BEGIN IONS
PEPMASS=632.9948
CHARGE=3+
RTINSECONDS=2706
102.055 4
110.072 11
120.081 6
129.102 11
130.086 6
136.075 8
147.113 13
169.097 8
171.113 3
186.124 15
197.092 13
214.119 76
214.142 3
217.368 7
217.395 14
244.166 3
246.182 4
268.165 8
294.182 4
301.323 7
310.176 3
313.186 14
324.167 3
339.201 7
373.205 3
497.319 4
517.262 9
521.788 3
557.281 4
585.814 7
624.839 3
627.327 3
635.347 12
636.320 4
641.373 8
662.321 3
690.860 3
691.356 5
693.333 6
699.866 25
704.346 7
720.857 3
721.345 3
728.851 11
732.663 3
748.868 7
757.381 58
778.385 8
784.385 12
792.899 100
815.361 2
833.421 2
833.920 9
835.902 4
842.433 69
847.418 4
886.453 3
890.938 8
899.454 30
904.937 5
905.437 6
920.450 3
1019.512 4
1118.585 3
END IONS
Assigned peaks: {"102.055": "imm(E)", "129.102": "y1-H2O", "130.086": "y1-NH3", "147.113": "y1", "171.113": "int. VA", "186.124": "a2", "197.092": "b2-NH3", "214.119": "b2", "244.166": "y2", "313.186": "b3", "497.319": "y4", "585.814": "y10++", "635.347": "y11++", "641.373": "y6", "690.860": "y12-H2O++", "691.356": "y12-NH3++", "699.866": "y12++", "748.868": "y13-NH3++", "757.381": "y13++", "784.385": "y14-NH3++", "792.899": "y14++", "833.421": "y15-H2O++", "833.920": "y15-NH3++", "842.433": "y15++", "886.453": "y8", "890.938": "y16-NH3++", "899.454": "y16++"}
Assignment: VNVADEVQRNMGSPRPK, near certain
PTMs: none
Calculated mass: 1895.9636 Da
Cleavages seen: 12 of 16
Organism: Mus musculus
Measured neutral mass: 1895.963 Da

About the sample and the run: Organism: Mus musculus. Sample details: strain: C57BL/10J; extract: SDS lysate, MED FASP LysC and trypsin digest. Digested with trypsin. Fragmentation by HCD; spectra measured on Q Exactive HF.